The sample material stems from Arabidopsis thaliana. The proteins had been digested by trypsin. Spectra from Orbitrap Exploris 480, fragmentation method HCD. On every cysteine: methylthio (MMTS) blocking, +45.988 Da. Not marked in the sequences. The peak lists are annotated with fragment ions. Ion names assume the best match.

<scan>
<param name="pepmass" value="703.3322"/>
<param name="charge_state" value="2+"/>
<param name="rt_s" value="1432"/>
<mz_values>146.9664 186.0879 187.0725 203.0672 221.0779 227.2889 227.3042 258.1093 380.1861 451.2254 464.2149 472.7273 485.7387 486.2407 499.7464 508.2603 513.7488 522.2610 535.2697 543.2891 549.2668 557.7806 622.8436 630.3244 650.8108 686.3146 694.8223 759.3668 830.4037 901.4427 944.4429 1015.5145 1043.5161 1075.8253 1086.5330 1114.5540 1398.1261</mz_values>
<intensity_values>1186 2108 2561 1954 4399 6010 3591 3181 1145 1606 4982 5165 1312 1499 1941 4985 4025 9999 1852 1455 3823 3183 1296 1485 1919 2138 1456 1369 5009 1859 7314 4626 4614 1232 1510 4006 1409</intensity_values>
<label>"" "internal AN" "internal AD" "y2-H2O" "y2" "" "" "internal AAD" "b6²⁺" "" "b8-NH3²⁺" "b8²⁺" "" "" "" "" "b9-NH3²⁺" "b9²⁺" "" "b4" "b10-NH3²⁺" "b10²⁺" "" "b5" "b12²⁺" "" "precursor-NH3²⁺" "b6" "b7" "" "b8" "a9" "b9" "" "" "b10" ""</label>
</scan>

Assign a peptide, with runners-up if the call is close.
RKEESEANVAADS (secure, 99%)

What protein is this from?
Protein MITOFERRINLIKE 1, chloroplastic (MFL1, Q9FHX2), residues 400 to 412; the same sequence is also encoded elsewhere (other genes: 2).

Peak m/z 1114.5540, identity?
What appears at m/z 1114.5540 is b10, namely the first 10 residues (RKEESEANVA), charge 1+.

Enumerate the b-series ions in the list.
b4, b5, b6, b7, b8, b9, b10 and b12.

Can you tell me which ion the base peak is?
m/z: 522.2610 | Ion: b9²⁺ | Description: the first 9 residues (RKEESEANV), charge 2+